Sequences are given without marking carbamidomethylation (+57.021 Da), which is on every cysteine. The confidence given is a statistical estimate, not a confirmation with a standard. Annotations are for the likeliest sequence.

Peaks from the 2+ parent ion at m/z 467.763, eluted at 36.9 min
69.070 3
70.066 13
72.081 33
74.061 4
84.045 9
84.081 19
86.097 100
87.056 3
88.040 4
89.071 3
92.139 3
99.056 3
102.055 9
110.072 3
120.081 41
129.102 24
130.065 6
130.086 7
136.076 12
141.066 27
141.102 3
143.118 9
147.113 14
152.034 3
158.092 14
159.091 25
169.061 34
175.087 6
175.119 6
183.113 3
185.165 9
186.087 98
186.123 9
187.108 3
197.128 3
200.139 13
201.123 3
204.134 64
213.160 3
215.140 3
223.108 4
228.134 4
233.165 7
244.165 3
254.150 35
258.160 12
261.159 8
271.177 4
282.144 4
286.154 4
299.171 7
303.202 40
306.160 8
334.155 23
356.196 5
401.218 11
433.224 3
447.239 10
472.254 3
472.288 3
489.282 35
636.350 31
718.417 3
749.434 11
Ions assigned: immonium L/I 86.097 | b2 186.087 | y2 204.134 | immonium F 120.081 | y3 303.202 | y4 489.282 | b2-NH3 169.061 | immonium V 72.081 | y5 636.350 | immonium W 159.091 | y1-H2O 129.102 | int. FW 334.155 | immonium K-NH3 84.081 | y1 147.113 | a2 158.092 | int. NI-CO 200.139 | int. WV-CO 258.160 | y6 749.434 | int. IFW 447.239 | y2-H2O 186.123 | int. IF 261.159 | int. FW-CO 306.160 | b3 299.171 | int. IF-CO 233.165 | y1-NH3 130.086 | int. WV 286.154 | b3-NH3 282.144 | int. NI 228.134 | a3 271.177 | immonium N 87.056 | y2-NH3 187.108 | y4-NH3 472.254 | int. FWV 433.224
Proposed peptide: ANIFWVGK [firm]
Molecular formula: C46H67N11O10; Theoretical neutral mass: 933.5072 Da; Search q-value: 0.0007; Residues whose order the peaks leave open: A1-N2

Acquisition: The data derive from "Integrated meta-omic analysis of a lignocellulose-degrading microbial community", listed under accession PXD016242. The sample: organism: SEM1b microbial consortium (Ruminiclostridium thermocellum, Coprothermobacter proteolyticus, Methanothermobacter thermautotrophicus and others); material: cells from culture; medium: spruce cellulose medium; time: 23 h. Cleavage enzyme: trypsin. The fragmentation method was HCD, and the measurements were made on Q Exactive.